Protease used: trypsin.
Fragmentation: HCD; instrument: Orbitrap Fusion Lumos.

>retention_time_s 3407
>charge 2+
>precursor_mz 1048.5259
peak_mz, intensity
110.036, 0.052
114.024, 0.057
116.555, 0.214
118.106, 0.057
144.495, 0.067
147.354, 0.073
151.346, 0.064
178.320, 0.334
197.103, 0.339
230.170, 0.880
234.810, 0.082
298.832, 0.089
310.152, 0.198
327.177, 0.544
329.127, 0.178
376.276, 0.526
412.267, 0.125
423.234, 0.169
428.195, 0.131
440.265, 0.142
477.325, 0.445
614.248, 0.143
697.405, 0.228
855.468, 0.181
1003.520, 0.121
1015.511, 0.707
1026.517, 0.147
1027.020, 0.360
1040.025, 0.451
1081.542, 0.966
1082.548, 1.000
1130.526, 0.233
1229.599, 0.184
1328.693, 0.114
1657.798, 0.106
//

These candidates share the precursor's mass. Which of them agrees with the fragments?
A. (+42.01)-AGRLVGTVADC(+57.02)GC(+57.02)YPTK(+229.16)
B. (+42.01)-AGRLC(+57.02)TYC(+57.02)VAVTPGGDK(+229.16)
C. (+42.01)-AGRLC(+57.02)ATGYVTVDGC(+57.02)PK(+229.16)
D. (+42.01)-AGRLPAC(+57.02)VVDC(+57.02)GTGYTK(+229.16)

D = (+42.01)-AGRLPAC(+57.02)VVDC(+57.02)GTGYTK(+229.16). Count the b and y ions that match: 5 for A, 3 for B, 3 for C and 11 for D.

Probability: 99%
Peak annotations: cleaved tag (230.170), b3-NH3 (310.152), b3 (327.177), PAC(+57.02) internal (329.127), y1 (376.276), a4 (412.267), b4-NH3 (423.234), PAC(+57.02)V internal (428.195), b4 (440.265), y2 (477.325), y4 (697.405), y6 (855.468), y7 (1015.511), p-NH3++ (1040.025), b10 (1081.542), b10 isotope (1082.548), y8 (1130.526), y9 (1229.599), y10 (1328.693)